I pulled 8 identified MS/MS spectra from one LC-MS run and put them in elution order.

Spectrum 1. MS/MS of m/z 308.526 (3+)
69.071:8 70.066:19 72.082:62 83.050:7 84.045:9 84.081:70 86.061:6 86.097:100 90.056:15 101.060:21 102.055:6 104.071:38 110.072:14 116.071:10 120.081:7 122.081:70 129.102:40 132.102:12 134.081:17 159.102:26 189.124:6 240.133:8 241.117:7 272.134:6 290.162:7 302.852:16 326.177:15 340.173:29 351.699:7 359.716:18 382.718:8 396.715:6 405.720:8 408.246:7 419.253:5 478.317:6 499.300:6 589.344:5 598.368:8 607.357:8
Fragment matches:
y1: 90.056
y2: 189.124
y3: 326.177
b2-18: 240.133
b2-17: 241.117
b6-17^2: 359.716
precursor-17^3: 302.852
int VKIH: 478.317
immonium V: 72.082
immonium E-18: 84.045
immonium K-17: 84.081
immonium L/I: 86.097
immonium E: 102.055
immonium H: 110.072
Sequence: KEVKIHVA
Chance of being right: 90%

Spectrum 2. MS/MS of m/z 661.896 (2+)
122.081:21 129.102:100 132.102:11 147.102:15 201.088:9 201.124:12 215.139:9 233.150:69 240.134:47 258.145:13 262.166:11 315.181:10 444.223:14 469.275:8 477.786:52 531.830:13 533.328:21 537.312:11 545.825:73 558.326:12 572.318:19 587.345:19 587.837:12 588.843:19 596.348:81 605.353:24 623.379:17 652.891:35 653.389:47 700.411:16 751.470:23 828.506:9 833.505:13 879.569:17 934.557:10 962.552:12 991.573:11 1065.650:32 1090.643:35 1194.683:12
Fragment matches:
y1: 132.102
y2: 233.150
y5: 623.379
y6: 751.470
y7: 879.569
y8: 1065.650
y8^2: 533.328
y9: 1194.683
b2: 258.145
b3: 444.223
b4: 572.318
b5: 700.411
b6: 828.506
b7: 991.573
b8: 1090.643
b8^2: 545.825
b9^2: 596.348
y2-18: 215.139
y9-18^2: 588.843
b2-18: 240.134
b8-17^2: 537.312
b9-18^2: 587.345
b9-17^2: 587.837
precursor-18^2: 652.891
precursor-17^2: 653.389
int VT: 201.124
int WK: 315.181
Sequence: KEWKKKYVTL
Chance of being right: 99%

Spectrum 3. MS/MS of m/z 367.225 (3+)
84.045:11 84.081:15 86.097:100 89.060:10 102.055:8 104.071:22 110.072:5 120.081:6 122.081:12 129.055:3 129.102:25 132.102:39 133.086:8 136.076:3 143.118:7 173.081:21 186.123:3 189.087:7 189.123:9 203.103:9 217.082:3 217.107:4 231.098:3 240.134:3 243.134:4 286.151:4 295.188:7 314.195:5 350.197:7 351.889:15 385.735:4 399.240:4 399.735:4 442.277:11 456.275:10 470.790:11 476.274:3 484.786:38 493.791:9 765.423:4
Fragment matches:
y1: 132.102
y2: 189.123
b2: 286.151
b5^2: 350.197
b6^2: 399.735
b7^2: 456.275
b8^2: 484.786
b8-17^2: 476.274
immonium E-18: 84.045
immonium K-17: 84.081
immonium L/I: 86.097
immonium E: 102.055
Sequence: REEKRVLGL
Chance of being right: 99%

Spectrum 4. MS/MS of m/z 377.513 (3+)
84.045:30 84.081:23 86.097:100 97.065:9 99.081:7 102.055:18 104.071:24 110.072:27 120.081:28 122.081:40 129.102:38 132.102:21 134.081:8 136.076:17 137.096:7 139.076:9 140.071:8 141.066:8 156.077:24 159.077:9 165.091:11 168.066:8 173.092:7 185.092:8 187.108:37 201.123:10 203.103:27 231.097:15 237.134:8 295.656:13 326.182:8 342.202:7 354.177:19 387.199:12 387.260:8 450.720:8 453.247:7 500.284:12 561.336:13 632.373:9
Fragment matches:
y1: 156.077
y3: 354.177
y4: 453.247
y5^2: 295.656
y7^2: 450.720
b2: 231.097
a2: 203.103
immonium E-18: 84.045
immonium E: 102.055
immonium H: 110.072
immonium F: 120.081
immonium Y: 136.076
Sequence: TEFYHVPTH
Chance of being right: 99%

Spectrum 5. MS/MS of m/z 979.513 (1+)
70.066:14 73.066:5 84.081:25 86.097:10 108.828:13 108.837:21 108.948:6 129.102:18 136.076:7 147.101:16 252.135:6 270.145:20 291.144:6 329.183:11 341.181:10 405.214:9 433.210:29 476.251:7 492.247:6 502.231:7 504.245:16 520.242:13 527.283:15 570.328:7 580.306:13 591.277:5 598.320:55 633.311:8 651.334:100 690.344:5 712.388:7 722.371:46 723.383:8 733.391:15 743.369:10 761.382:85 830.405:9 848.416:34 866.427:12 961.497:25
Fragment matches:
y6: 651.334
y7: 722.371
b3: 329.183
b5: 527.283
b6: 598.320
b7: 761.382
b8: 848.416
b6-18: 580.306
b7-18: 743.369
b8-18: 830.405
a6: 570.328
a7: 733.391
precursor-18: 961.497
int APT-18: 252.135
int APT: 270.145
int APTA: 341.181
int PTAY: 433.210
int PTAYS: 520.242
immonium P: 70.066
immonium K-17: 84.081
immonium L/I: 86.097
immonium Y: 136.076
Sequence: KEAPTAYSL
Chance of being right: 99%

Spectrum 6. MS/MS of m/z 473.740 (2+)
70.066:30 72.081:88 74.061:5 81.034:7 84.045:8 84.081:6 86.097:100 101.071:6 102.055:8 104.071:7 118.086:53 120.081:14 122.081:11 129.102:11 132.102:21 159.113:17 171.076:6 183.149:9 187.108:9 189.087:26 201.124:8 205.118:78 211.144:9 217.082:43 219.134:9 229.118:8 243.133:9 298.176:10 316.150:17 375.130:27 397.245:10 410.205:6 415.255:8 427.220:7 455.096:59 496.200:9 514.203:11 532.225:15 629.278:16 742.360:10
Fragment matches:
y1: 118.086
y2: 205.118
y4: 415.255
b2: 217.082
b3: 316.150
b5: 532.225
b6: 629.278
b7: 742.360
y2-18: 187.108
y4-18: 397.245
a2: 189.087
int PL-28: 183.149
int VT: 201.124
int PL: 211.144
int EV: 229.118
int PLS: 298.176
int TDPL: 427.220
immonium P: 70.066
immonium V: 72.081
immonium T: 74.061
immonium E-18: 84.045
immonium L/I: 86.097
immonium E: 102.055
Sequence: SEVTDPLSV
Chance of being right: 99%

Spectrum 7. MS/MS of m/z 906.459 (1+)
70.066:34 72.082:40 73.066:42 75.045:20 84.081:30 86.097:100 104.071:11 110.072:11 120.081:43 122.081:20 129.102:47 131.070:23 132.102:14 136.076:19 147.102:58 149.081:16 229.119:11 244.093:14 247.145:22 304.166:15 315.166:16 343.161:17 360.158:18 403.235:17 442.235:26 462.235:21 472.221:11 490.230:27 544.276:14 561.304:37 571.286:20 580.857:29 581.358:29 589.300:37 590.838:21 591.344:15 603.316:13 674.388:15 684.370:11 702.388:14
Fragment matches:
b3: 244.093
b4: 343.161
b5: 490.230
b6: 589.300
b7: 702.388
b5-18: 472.221
b6-18: 571.286
b7-18: 684.370
a4: 315.166
a5: 462.235
a6: 561.304
a7: 674.388
int GVF: 304.166
int GVFV: 403.235
immonium V: 72.082
immonium L/I: 86.097
immonium F: 120.081
Sequence: GEGVFVIDA
Chance of being right: 98%

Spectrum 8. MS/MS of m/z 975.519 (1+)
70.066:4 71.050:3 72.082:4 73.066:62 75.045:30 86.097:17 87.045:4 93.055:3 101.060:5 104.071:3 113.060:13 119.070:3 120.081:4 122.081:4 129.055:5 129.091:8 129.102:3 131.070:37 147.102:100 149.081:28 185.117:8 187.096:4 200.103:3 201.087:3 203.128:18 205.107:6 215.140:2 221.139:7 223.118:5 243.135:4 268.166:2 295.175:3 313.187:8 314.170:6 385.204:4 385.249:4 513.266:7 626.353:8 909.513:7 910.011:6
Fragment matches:
b2: 201.087
b3: 314.170
b4: 385.204
b5: 513.266
b6: 626.353
immonium L/I: 86.097
Sequence: AEIAQLMSL
Chance of being right: 90%

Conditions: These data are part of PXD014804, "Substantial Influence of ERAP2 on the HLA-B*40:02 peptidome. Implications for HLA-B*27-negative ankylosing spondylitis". Sample from Homo sapiens. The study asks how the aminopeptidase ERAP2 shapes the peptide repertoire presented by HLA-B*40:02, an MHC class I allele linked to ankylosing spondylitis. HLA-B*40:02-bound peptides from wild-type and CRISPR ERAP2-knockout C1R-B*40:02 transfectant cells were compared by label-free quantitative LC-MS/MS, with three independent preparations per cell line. Sample details: strain: HMy2.C1R transfected with HLA-B*40:02; material: B lymphoblastoid cells; extract: HLA class I-bound peptides (W6/32 immunoaffinity, acid elution). Digestion protocol: none (no protease). Acquisition: HCD on Q Exactive.